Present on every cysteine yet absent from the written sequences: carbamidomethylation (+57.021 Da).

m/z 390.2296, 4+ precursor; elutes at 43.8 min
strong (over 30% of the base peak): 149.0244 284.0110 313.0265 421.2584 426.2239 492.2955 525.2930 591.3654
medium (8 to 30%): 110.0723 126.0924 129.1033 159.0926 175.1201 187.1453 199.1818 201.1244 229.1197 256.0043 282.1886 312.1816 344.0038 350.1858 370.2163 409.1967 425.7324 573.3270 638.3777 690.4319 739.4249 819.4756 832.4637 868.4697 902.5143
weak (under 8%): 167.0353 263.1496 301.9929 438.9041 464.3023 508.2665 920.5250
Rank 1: [+42.0106]-KLHAVVETLVNHR (99%)
Precursor mass error: +6.8 ppm
Explained intensity: 55%
From protein: Sorting nexin-1 (SNX1, Q13596)
Residues: 325-337
Measured neutral mass: 1556.889 Da
Stretches of unproven order: K1-H3
Annotation:
175.1201  y1+
312.1816  y2+
426.2239  y3+
525.2930  y4+
263.1496  y4++
638.3777  y5+
739.4249  y6+
370.2163  y6++
868.4697  y7+
421.2584  b3+
492.2955  b4+
591.3654  b5+
690.4319  b6+
819.4756  b7+
920.5250  b8+
409.1967  y3-NH3+
508.2665  y4-NH3+
425.7324  y7-H2O++
902.5143  b8-H2O+
464.3023  a4+
201.1244  internal VE-CO
229.1197  internal VE
110.0723  imm H

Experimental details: The specimen is from Homo sapiens. Peptides were generated by digestion with trypsin. Fragmentation used: HCD.